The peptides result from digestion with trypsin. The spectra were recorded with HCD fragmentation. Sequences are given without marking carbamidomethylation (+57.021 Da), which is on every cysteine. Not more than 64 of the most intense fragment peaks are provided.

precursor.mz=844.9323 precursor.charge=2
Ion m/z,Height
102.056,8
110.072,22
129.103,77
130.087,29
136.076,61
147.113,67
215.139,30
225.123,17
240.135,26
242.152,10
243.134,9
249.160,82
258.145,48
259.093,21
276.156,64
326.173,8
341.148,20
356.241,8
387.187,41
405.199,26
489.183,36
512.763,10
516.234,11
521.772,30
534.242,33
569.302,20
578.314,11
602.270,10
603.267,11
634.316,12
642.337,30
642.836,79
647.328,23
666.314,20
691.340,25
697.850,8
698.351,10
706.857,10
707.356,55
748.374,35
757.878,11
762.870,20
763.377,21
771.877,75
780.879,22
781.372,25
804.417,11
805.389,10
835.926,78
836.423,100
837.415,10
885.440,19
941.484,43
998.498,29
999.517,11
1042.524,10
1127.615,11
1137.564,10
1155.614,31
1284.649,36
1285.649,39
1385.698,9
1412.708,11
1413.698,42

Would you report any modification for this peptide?
The answer is no.

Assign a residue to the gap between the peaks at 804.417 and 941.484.
Delta = 137.067; match: histidine (H) (residue mass 137.059).

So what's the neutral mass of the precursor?
Neutral mass = 2 × (m/z − 1.00728) = 1687.850 Da.

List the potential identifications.
YIEERLHTLEEEK
Certainty: 0.99

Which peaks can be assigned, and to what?
102.06 → imm E
110.07 → imm H
129.10 → y1-H2O
130.09 → y1-NH3
136.08 → imm Y
147.11 → y1
215.14 → int(TL)
225.12 → int(IE-H2O)
243.13 → int(IE)
249.16 → a2
258.15 → y2-H2O
259.09 → int(EE)
276.16 → y2
387.19 → y3-H2O
405.20 → y3
512.76 → b8-H2O^2
516.23 → y4-H2O
521.77 → b8^2
534.24 → y4
569.30 → b9-H2O^2
578.31 → b9^2
634.32 → b10-NH3^2
642.34 → y10^2
642.84 → b10^2
647.33 → y5
691.34 → b5
697.85 → y11-H2O^2
698.35 → b11-H2O^2
706.86 → y11^2
707.36 → b11^2
748.37 → y6
762.87 → b12-H2O^2
763.38 → b12-H2O^2 M+1
771.88 → b12^2
804.42 → b6
835.93 → parent-H2O^2
836.42 → parent-NH3^2
885.44 → y7
941.48 → b7
1042.52 → b8
1155.61 → b9
1284.65 → b10
1285.65 → b10 M+1
1412.71 → y11
1413.70 → b11

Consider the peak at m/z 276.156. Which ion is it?
At m/z 276.156 the ion is y2, which denotes the last 2 residues (EK), charge 1+.

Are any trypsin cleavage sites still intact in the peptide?
1 (after R5).